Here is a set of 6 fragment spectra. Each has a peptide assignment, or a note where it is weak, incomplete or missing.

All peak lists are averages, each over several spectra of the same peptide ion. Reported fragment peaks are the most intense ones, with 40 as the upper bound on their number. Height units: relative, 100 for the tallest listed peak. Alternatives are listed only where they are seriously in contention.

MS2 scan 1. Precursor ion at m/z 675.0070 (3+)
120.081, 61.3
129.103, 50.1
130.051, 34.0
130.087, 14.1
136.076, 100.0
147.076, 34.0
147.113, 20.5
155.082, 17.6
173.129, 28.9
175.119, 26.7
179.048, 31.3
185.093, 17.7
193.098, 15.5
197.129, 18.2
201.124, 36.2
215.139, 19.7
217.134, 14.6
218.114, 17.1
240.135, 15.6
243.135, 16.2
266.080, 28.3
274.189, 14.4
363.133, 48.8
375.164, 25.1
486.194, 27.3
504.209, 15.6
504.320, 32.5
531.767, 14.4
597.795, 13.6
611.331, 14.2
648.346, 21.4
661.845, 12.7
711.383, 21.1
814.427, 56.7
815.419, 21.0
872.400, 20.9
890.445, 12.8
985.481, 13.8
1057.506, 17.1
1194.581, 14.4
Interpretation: FPGSDVIIHQDPC[+57.0215]SVVPR
Probability correct: 0.90
Also possible: none in contention
Bonds covered: 5 of 17
Fragment assignments: 120.081 (imm(F)), 814.427 (y7), 486.194 (b5-H2O), 175.119 (y1), 815.419 (y7 iso1), 1057.506 (y9), 504.209 (b5), 217.134 (a2), 1194.581 (y10), 597.795 (y10^2+)

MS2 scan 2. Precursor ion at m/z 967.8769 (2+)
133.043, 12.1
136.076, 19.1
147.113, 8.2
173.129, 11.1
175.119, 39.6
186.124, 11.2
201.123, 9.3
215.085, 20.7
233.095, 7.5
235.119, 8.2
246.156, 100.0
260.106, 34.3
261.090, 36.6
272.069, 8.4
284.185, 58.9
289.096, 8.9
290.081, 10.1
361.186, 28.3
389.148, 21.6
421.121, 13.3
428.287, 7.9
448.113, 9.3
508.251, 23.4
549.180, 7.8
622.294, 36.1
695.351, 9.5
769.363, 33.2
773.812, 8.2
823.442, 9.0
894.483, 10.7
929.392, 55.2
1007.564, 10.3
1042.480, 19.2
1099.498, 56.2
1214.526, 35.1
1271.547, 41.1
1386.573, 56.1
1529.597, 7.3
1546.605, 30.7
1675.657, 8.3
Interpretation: GAMEC[+57.0215]N[+0.9840]GN[+0.9840]GLC[+57.0215]FNFDAR
Probability correct: 0.99
Also possible: none in contention
Bonds covered: 14 of 16
Fragment assignments: 246.156 (y2), 1099.498 (y9), 1386.573 (y12), 929.392 (y7), 1271.547 (y11), 175.119 (y1), 261.090 (internal ME), 622.294 (y5), 1214.526 (y10), 260.106 (b3), 769.363 (y6), 1546.605 (y13), 361.186 (y3), 508.251 (y4), 389.148 (b4), 1042.480 (y8), 421.121 (internal MEC[+57.0215]), 133.043 (imm(C(cam))), 290.081 (internal EC[+57.0215]), 448.113 (internal C[+57.0215]N[+0.9840]GN[+0.9840]), 272.069 (internal EC[+57.0215]-H2O), 1675.657 (y14), 773.812 (y13^2+), 549.180 (b5), 233.095 (internal ME-CO)

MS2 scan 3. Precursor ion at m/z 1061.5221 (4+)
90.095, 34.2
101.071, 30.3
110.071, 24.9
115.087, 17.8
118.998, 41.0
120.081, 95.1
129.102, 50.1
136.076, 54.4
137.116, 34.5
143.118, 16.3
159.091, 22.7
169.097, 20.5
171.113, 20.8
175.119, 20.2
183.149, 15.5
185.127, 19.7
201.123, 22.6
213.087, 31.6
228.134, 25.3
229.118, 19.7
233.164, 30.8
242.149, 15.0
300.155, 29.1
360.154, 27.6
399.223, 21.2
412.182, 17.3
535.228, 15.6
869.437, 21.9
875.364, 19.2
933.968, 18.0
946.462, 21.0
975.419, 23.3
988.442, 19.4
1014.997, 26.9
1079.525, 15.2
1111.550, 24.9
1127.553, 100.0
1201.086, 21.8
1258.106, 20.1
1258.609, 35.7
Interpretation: FLDEKGQQPNPDFVLNFPQYQGASILLARENFGCGSSR
Probability correct: 0.60
Also possible: none in contention
Fragment assignments: 1127.553 (y21^2+), 120.081 (imm(F)), 136.076 (imm(Y)), 1258.609 (y23^2+ iso1), 233.164 (a2), 101.071 (imm(Q)), 360.154 (internal PDF), 1014.997 (y19^2+), 869.437 (y17^2+), 1201.086 (y22^2+), 946.462 (b8), 175.119 (y1), 1258.106 (y23^2+)

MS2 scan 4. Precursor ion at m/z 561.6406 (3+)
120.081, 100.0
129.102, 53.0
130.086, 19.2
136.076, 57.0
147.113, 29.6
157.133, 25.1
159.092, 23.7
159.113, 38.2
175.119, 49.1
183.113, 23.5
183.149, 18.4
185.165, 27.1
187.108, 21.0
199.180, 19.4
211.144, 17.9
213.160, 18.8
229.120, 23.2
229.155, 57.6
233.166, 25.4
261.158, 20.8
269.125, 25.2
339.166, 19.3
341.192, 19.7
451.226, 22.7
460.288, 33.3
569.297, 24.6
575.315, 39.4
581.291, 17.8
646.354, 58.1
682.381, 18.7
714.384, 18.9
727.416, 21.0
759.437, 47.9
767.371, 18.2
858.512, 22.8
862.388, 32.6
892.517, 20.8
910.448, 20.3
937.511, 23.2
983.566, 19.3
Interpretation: EVQPGNVTVLADTAIR
Probability correct: 0.90
Also possible: none in contention
Bonds covered: 7 of 15
Fragment assignments: 646.354 (y6), 175.119 (y1), 759.437 (y7), 575.315 (y5), 460.288 (y4), 269.125 (internal PGN), 229.120 (b2), 858.512 (y8), 339.166 (b3-H2O)

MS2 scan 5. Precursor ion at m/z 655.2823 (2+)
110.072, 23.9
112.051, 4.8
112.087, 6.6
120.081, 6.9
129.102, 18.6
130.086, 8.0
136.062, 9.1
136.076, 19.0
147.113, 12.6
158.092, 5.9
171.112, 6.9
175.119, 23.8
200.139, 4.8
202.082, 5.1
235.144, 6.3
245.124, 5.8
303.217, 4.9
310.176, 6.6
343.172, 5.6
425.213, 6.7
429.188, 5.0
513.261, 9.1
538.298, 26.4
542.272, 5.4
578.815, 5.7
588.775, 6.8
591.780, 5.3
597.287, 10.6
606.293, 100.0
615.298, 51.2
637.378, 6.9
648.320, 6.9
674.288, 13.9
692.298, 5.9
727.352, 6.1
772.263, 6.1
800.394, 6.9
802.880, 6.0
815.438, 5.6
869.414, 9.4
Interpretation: GERS[+79.9663]FDIYSR
Probability correct: 0.99
Also possible: none in contention
Bonds covered: 5 of 9
Fragment assignments: 606.293 (precursor-H3PO4^2+), 538.298 (y4), 175.119 (y1), 136.076 (imm(Y)), 674.288 (b6-H3PO4), 869.414 (y7-H3PO4), 513.261 (y8-H3PO4^2+), 120.081 (imm(F)), 800.394 (y6), 425.213 (y3), 112.087 (imm(R-NH3)), 772.263 (b6), 158.092 (y1-NH3), 245.124 (y2-NH3), 343.172 (b3)

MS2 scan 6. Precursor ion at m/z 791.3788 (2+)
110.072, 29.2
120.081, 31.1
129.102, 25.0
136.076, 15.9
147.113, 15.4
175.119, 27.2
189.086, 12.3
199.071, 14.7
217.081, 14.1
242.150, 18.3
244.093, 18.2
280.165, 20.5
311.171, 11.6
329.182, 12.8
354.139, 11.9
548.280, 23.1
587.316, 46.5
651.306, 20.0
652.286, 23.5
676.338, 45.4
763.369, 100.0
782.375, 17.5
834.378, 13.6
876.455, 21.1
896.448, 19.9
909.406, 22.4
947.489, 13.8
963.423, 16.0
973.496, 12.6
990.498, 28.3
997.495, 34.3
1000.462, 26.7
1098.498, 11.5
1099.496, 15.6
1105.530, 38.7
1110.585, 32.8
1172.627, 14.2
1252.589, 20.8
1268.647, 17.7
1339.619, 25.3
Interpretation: GAISFDN[+0.9840]LSGASASQR
Probability correct: 0.99
Also possible: none in contention
Bonds covered: 7 of 15
Fragment assignments: 763.369 (y8), 676.338 (y7), 120.081 (imm(F)), 175.119 (y1), 548.280 (y5), 876.455 (y9), 242.150 (b3), 782.375 (precursor-H2O^2+), 329.182 (b4), 311.171 (b4-H2O)

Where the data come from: Derived from Escherichia coli. Acquired with HCD fragmentation.